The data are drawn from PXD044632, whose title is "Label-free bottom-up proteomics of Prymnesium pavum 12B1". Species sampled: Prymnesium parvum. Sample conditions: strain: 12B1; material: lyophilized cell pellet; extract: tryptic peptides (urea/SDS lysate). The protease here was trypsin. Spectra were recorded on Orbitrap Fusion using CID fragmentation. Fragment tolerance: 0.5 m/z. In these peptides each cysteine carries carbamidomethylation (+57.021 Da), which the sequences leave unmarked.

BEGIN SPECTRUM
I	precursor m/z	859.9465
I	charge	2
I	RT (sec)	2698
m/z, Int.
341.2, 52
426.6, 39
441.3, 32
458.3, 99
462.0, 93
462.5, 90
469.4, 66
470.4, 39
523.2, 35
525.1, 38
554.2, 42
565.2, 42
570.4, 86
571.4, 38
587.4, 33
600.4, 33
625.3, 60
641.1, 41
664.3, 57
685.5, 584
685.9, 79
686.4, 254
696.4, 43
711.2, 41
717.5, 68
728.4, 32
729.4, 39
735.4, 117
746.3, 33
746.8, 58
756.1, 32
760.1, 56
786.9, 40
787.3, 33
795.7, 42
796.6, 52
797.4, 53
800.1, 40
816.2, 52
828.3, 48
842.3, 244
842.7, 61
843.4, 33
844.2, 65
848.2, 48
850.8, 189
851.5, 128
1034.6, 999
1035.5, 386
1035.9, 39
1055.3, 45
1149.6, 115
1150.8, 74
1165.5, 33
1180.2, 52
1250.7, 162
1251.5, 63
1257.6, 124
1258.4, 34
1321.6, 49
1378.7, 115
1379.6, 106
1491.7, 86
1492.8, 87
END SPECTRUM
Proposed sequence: KVLGATDPTTASDSSLR - 99%
PTMs: none
Chemical formula: C71H123N21O28
Theoretical neutral mass: 1717.8846 Da
Error: -3.6 ppm
Backbone bonds with an ion: 8 of 16
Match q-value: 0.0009
Organism: Prymnesium parvum
Observed mass: 1717.878 Da
Peptide ends: one end was not made by the enzyme
Residues whose order the peaks leave open: K1-V2, P8-T10, A11-D13, S14-R17
Peak identities: 341.2 [b3], 441.3 [a5], 462.5 [y4], 469.4 [b5], 570.4 [b6], 571.4 [b6 iso1], 685.5 [b7], 717.5 [y7-18], 735.4 [y7], 850.8 [parent-18(2+)], 1034.6 [y10], 1035.5 [y10 iso1], 1149.6 [y11], 1250.7 [y12], 1257.6 [b13], 1258.4 [b13 iso1], 1321.6 [y13], 1378.7 [y14], 1379.6 [y14 iso1], 1491.7 [y15], 1492.8 [y15 iso1]